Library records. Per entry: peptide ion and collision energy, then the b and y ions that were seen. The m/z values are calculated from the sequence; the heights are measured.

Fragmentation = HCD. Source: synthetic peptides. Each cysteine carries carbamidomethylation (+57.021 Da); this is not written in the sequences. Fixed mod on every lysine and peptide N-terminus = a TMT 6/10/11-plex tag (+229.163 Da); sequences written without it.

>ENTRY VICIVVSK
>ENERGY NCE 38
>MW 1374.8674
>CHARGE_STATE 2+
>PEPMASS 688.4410
Mass, abundance (%), ion
329.239, 100, b1
376.276, 47, y1
442.323, 47, b2
463.308, 62, y2
562.376, 46, y3
602.353, 49, b3
661.445, 44, y4
715.437, 37, b4
774.529, 16, y5
814.506, 36, b5
913.574, 20, b6
934.559, 30, y6
1000.606, 6, b7
1047.643, 27, y7

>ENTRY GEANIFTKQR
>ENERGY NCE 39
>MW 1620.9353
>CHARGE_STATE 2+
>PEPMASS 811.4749
Mass, abundance (%), ion
175.119, 49, y1
287.192, 29, b1
303.178, 11, y2
416.234, 60, b2
487.271, 31, b3
601.314, 100, b4
660.435, 7, y3
668.383, 2, y9^2+
714.398, 37, b5
724.419, 3, b9^2+
761.483, 7, y4
861.467, 23, b6
908.552, 12, y5
962.514, 13, b7
1021.636, 6, y6
1135.678, 8, y7
1206.716, 14, y8
1335.758, 2, y9

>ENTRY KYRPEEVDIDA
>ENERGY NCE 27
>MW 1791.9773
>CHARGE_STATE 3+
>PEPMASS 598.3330
Mass, abundance (%), ion
205.082, 31, y2
318.166, 2, y3
566.848, 2, b5^2+
631.369, 5, b6^2+
680.903, 7, b7^2+
738.417, 100, b8^2+
794.959, 33, b9^2+
852.472, 24, b10^2+

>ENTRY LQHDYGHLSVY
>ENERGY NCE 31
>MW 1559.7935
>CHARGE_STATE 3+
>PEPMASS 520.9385
Mass, abundance (%), ion
182.081, 23, y1
281.150, 8, y2
304.690, 7, b3^2+
343.254, 5, b1
362.203, 16, b4^2+
443.735, 4, b5^2+
471.313, 24, b2
472.245, 12, b6^2+
540.775, 100, b7^2+
597.317, 15, b8^2+
640.833, 26, b9^2+
690.367, 2, b10^2+
723.399, 17, b4
886.462, 11, b5
943.484, 29, b6
1080.542, 2, b7

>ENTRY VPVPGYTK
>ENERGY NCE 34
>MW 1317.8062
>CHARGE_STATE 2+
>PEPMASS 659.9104
Mass, abundance (%), ion
329.239, 97, b1
376.276, 13, y1
397.734, 25, y5^2+
426.291, 4, b2
477.323, 9, y2
525.360, 22, b3
640.387, 4, y3
679.434, 1, b5
697.408, 6, y4
794.461, 88, y5
842.497, 1, b6
893.529, 4, y6
943.545, 1, b7
990.582, 100, y7